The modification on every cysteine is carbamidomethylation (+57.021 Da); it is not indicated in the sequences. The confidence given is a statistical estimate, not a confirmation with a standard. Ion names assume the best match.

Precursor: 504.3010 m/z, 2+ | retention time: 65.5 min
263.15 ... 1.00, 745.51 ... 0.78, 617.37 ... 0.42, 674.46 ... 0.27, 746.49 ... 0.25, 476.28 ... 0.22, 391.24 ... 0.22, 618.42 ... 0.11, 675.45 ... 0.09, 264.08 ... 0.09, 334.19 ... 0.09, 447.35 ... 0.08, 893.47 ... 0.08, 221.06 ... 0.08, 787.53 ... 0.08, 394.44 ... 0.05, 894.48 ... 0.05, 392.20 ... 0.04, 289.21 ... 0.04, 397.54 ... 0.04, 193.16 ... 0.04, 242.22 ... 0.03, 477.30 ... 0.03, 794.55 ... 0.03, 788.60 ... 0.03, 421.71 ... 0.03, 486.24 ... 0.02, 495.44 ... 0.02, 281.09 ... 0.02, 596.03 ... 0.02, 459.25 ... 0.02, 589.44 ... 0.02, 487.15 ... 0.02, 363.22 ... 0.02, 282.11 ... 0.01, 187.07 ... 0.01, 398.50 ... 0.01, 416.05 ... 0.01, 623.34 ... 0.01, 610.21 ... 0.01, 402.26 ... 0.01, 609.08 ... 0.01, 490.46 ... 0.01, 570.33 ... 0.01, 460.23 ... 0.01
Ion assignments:
y2	263.15
y5	617.37
y6	674.46
y7	787.53
y7^2+	394.44
b2	221.06
b3	334.19
b7	745.51
b5-18	486.24
a2	193.16
y3 or b4	391.24
a5 or y8^2+	476.28
p-18^2+	495.44
y5 M+1	618.42
y6 M+1	675.45
b7 M+1	746.49
y7 M+1	788.60
First choice: GYLGLLKPF (high, 99%)
Modified residues: none; Theoretical neutral mass: 1006.5852 Da; Bond coverage: 4 of 8; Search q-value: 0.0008; From protein: alcohol dehydrogenase (NADP(+)) (L860_04660, A0A9X5LUL4); Observed mass: 1006.587 Da

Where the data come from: Taxon: Cutibacterium granulosum DSM 20700. Digestion of the proteins employed trypsin. Fragment spectra were generated by CID and measured on Orbitrap Fusion Lumos. MS2 resolution: low (0.5 m/z tolerance).